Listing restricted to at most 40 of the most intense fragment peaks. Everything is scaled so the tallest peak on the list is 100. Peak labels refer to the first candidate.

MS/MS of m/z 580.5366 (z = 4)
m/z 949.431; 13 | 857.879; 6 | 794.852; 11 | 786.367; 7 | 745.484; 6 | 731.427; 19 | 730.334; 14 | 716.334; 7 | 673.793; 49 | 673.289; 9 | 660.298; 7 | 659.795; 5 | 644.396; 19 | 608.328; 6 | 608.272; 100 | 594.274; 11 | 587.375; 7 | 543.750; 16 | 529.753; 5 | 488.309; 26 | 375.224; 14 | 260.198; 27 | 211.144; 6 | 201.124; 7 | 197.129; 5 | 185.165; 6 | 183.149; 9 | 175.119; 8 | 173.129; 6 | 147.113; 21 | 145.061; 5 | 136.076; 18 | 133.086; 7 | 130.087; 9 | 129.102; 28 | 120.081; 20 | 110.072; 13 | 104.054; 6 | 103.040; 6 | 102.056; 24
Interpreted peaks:
y1 +K: 147.11
y2 +L: 260.20
y3 +D: 375.22
y4 +I: 488.31
y5 +V: 587.38
y6 +G: 644.40
y7 +S: 731.43
b6: 673.29
b7 +L: 786.37
b8 +Y: 949.43
b9^2 +H: 543.75
b10^2 +E: 608.27
b11^2 +M: 673.79
b12^2 +I: 730.33
b13^2 +E: 794.85
y1-H2O: 129.10
y1-NH3: 130.09
b15-H2O^2: 857.88
int. SG: 145.06
immonium E: 102.06
immonium M: 104.05
immonium H: 110.07
immonium Y: 136.08
Peptide call: TREGNDLYHEMIESGVIDLK [0.99]
Modifications: none; Formula: C99H159N27O35S; Calculated mass: 2318.1213 Da; Intensity explained: 78%; Bonds covered: 14 of 19; Neutral mass: 2318.117 Da

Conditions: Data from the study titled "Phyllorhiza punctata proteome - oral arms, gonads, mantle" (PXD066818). Conditions of this sample: organism: Phyllorhiza punctata; material: mantle; setting: aquarium-maintained adults. Protease for the digest: trypsin. Analysis was carried out on Q Exactive HF.